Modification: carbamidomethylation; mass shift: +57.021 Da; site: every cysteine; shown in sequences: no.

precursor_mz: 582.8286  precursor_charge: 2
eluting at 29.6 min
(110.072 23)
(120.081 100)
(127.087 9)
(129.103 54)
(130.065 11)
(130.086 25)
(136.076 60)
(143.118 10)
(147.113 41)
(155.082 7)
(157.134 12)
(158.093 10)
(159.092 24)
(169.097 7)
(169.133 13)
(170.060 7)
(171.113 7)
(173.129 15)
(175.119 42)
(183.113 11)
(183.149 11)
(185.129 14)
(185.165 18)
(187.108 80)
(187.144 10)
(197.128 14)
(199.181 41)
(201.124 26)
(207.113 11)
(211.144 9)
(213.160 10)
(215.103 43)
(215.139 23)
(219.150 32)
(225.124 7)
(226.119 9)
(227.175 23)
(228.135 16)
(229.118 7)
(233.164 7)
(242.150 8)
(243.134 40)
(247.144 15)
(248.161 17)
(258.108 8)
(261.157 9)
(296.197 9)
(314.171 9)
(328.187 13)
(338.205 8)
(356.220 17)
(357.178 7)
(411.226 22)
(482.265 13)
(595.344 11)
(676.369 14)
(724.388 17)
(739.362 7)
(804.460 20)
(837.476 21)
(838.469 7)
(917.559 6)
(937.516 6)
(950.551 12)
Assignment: DVILELAYTK
Assignment confidence: 99%
Monoisotopic mass: 1163.6438 Da
Precursor error: -1.0 ppm
Bond coverage: 8 of 9
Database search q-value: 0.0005
Observed mass: 1163.643 Da
Order taken from the database: D1-V2
Annotation: 129.103 [y1-18], 130.086 [y1-17], 136.076 [imm(Y)], 147.113 [y1], 187.108 [a2], 215.103 [b2], 248.161 [y2], 314.171 [int(ELA)], 328.187 [b3], 356.220 [int(ILE)], 411.226 [y3], 482.265 [y4], 595.344 [y5], 724.388 [y6], 837.476 [y7], 950.551 [y8]

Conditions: Proteolysis: trypsin. These spectra were measured on Q Exactive.